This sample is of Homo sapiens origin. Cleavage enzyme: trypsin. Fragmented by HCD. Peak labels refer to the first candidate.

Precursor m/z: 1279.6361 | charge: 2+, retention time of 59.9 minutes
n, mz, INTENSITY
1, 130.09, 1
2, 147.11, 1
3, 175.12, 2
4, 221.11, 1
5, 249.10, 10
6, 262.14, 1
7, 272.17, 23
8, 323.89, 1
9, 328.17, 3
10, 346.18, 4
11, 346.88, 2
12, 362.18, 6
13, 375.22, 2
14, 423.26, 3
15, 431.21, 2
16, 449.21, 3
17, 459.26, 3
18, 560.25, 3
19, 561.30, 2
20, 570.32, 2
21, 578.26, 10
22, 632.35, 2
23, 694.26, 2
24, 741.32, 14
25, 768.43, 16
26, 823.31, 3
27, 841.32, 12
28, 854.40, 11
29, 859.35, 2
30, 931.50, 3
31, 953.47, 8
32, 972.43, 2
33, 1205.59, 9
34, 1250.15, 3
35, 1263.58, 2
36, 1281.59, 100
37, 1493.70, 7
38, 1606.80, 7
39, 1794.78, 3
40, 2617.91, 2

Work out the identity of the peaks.
147.11 = y1+, 262.14 = y2+, 375.22 = y3+, 561.30 = y4+, 632.35 = y5+, 249.10 = b2+, 362.18 = b3+, 449.21 = b4+, 578.26 = b5+, 741.32 = b6+, 854.40 = b7+, 953.47 = b8+, 130.09 = y1-NH3+, 431.21 = b4-H2O+, 560.25 = b5-H2O+, 221.11 = a2+

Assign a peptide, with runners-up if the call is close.
[Gln->pyro-Glu]-QHLSEYLVLFQENQDVAWLDK - firm, 99%

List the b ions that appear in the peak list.
b2, b3, b4, b5, b6, b7 and b8.

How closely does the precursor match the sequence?
Calculated m/z: 1279.6317; error: +3.4 ppm.